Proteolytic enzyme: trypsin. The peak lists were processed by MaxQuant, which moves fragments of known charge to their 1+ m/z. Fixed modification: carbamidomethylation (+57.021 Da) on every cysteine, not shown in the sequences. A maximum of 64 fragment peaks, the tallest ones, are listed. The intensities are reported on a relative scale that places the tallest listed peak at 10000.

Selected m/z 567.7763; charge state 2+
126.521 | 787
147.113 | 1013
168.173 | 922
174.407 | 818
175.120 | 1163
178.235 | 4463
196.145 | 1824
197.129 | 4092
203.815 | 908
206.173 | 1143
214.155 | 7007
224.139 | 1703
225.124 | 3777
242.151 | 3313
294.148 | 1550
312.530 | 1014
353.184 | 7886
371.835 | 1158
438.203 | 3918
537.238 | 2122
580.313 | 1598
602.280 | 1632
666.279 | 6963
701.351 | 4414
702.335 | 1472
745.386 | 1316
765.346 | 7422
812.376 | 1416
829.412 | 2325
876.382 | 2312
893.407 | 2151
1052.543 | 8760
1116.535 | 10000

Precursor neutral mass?
Taking the proton mass 1.00728 off the m/z and then multiplying by 2 gives 1133.538 Da.

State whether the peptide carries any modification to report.
Modified: yes (oxidation on M8).

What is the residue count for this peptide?
A total of 9 residues.

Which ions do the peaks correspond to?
{"y1": 147.113, "y2": 294.148, "y4": 537.238, "y5": 666.279, "y6": 765.346, "y7": 893.407, "b2": 242.151, "y5-CH4SO": 602.280, "y6-CH4SO": 701.351, "y7-CH4SO": 829.412, "y7-NH3": 876.382, "y7-H2O++": 438.203, "b2-H2O": 224.139, "b2-NH3": 225.124, "b3-NH3": 353.184, "b5-H2O": 580.313, "a2": 214.155}

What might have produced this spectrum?
QLQVEENM[Oxidation]K
Conf.: confident

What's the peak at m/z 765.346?
The peak at m/z 765.346 is y6: the last 6 residues (VEENMK), charge 1+.

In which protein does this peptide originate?
2-(3-amino-3-carboxypropyl)histidine synthase subunit 2 (LOC113496665, A0A7E5VTW6, Trichoplusia ni), residues 125 to 133.

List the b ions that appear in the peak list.
b2.

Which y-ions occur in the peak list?
y1, y2, y4, y5, y6 and y7.